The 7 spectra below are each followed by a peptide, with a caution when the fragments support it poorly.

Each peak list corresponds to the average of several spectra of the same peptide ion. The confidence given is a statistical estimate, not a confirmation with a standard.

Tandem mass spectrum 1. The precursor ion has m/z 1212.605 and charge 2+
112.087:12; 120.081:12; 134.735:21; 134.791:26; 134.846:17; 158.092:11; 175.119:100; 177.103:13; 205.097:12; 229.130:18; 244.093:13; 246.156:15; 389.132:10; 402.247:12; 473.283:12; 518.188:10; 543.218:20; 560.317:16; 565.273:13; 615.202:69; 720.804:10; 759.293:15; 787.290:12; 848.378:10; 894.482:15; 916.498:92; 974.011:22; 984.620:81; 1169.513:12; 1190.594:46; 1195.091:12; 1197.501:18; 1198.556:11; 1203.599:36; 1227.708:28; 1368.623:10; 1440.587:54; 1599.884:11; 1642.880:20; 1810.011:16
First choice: GFSGEDATPALEGADVVLISAGVAR with a sodium ion in place of a proton (+21.982 Da); the site is not settled
Estimated probability: 90%
Organism: Escherichia coli
Ions assigned: {"175.119": "y1", "246.156": "y2", "402.247": "y4", "473.283": "y5", "560.317": "y6", "984.620": "y10", "1227.708": "y13", "1810.011": "y19", "205.097": "b2", "615.202": "b6", "787.290": "b8", "1197.501": "b12", "1440.587": "b15", "158.092": "y1-NH3", "229.130": "y2-NH3", "177.103": "a2", "759.293": "a8", "1169.513": "a12", "1203.599": "precursor-H2O^2", "244.093": "GAD internal", "112.087": "imm(R-NH3)", "120.081": "imm(F)"}

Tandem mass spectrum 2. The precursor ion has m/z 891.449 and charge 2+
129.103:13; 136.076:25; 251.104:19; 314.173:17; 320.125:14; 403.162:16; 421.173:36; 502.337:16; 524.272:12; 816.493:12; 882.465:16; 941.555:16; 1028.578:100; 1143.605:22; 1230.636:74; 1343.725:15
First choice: YSSTISDPDTNVKQVK
Estimated probability: 90%
Monoisotopic mass: 1780.8843 Da; Organism: Escherichia coli
Ions assigned: {"502.337": "y4", "816.493": "y7", "1028.578": "y9", "1143.605": "y10", "1230.636": "y11", "1343.725": "y12", "251.104": "b2", "129.103": "y1-H2O", "320.125": "b3-H2O", "421.173": "b4-H2O", "136.076": "imm(Y)"}

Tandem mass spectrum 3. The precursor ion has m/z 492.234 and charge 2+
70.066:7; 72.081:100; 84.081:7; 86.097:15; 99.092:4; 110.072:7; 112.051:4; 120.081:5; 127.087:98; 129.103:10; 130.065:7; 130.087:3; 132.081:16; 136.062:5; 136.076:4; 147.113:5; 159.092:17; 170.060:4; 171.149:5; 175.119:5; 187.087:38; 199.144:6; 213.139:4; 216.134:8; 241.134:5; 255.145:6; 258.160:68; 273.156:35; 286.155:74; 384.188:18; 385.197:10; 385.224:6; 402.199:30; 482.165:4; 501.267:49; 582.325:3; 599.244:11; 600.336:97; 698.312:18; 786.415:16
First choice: VWVVEGS[Phospho]K
Estimated probability: 99%
Monoisotopic mass: 982.4525 Da; Organism: Escherichia coli
Ions assigned: {"147.113": "y1", "599.244": "y5", "698.312": "y6", "286.155": "b2", "385.224": "b3", "129.103": "y1-H2O", "130.087": "y1-NH3", "216.134": "y2-H3PO4", "273.156": "y3-H3PO4", "402.199": "y4-H3PO4", "482.165": "y4-H2O", "501.267": "y5-H3PO4", "600.336": "y6-H3PO4", "786.415": "y7-H3PO4", "258.160": "a2", "171.149": "VV-CO internal", "199.144": "VV internal", "72.081": "imm(V)", "84.081": "imm(K-NH3)", "159.092": "imm(W)"}

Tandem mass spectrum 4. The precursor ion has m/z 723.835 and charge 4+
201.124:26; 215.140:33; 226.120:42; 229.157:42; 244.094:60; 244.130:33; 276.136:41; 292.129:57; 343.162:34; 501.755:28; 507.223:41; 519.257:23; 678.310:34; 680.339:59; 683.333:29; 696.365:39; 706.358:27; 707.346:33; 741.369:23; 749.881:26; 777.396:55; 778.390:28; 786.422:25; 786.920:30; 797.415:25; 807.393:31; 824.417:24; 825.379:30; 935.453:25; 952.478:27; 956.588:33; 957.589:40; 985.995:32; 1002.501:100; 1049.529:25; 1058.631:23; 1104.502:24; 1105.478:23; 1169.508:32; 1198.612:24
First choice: YQLNPQGMDTSNMDVFVQQYADTVK
Estimated probability: 90%
Monoisotopic mass: 2891.3106 Da; Organism: Escherichia coli
Ions assigned: {"696.365": "y6", "824.417": "y7", "952.478": "y8", "1198.612": "y10", "292.129": "b2", "519.257": "b4", "229.157": "y2-NH3", "807.393": "y7-NH3", "935.453": "y8-NH3"}

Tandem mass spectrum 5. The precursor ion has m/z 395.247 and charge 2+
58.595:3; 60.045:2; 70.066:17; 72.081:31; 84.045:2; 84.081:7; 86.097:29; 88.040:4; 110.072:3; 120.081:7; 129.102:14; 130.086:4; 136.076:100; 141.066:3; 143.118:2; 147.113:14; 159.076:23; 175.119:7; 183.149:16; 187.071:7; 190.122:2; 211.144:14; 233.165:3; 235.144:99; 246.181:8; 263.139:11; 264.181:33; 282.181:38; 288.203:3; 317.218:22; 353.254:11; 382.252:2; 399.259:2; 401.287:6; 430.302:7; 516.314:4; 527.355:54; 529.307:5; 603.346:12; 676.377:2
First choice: YVPIAVK
Estimated probability: 99%
Monoisotopic mass: 788.4796 Da; Organism: Escherichia coli
Ions assigned: {"147.113": "y1", "246.181": "y2", "317.218": "y3", "430.302": "y4", "527.355": "y5", "264.181": "y5^2", "263.139": "b2", "129.102": "y1-H2O", "130.086": "y1-NH3", "235.144": "a2", "183.149": "PI-CO internal", "211.144": "PI internal", "282.181": "PIA internal", "70.066": "imm(P)", "72.081": "imm(V)", "84.081": "imm(K-NH3)", "86.097": "imm(L/I)", "136.076": "imm(Y)"}

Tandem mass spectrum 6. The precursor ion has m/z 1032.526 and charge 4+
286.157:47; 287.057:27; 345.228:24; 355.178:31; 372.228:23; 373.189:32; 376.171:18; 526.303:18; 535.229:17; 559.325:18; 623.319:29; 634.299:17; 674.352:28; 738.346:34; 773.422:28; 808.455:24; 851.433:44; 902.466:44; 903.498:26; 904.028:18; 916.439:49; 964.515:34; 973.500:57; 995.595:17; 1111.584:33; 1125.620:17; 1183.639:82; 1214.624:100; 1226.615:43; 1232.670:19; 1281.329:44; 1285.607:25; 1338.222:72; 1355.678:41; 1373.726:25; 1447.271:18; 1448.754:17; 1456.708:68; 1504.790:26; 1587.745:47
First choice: WVSLPGEGGHVDFAPNSEEEAIILEILRAEIGHVSAER
Estimated probability: 90%
Monoisotopic mass: 4126.0760 Da; Organism: Escherichia coli
Ions assigned: {"995.595": "y18^2", "1232.670": "y22^2", "1338.222": "y24^2", "1373.726": "y25^2", "1447.271": "y26^2", "1504.790": "y27^2", "1214.624": "y34^3", "1281.329": "y36^3", "286.157": "b2", "373.189": "b3", "738.346": "y7-NH3", "851.433": "y8-NH3", "355.178": "b3-H2O", "535.229": "PGEGGH internal"}

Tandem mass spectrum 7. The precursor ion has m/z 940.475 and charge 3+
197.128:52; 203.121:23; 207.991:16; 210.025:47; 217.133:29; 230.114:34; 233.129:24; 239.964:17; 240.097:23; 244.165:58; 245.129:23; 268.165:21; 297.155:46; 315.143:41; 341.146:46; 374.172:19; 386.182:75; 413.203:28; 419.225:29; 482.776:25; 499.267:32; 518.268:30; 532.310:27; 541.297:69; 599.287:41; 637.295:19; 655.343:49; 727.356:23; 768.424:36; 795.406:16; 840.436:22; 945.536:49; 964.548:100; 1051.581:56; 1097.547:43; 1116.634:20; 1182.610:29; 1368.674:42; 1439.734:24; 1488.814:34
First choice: WQALPM[Oxidation]LEQPVAAGEMSPVINPAEPK
Estimated probability: 55%
Other contenders: WQALPMLEQP[Oxidation]VAAGEMSPVINPAEPK (30%); WQALPMLEQPVAAGEM[Oxidation]SPVINPAEPK (5%)
These differ only in where the modification sits.
Organism: Escherichia coli
Ions assigned for the first candidate: {"244.165": "y2", "541.297": "y5", "655.343": "y6", "768.424": "y7", "964.548": "y9", "482.776": "y9^2", "1051.581": "y10", "1182.610": "y11", "1368.674": "y13", "1439.734": "y14", "315.143": "b2", "386.182": "b3", "499.267": "b4", "197.128": "PV internal", "268.165": "PVA internal"}

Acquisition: Material from Escherichia coli was analysed. Fragmented by HCD.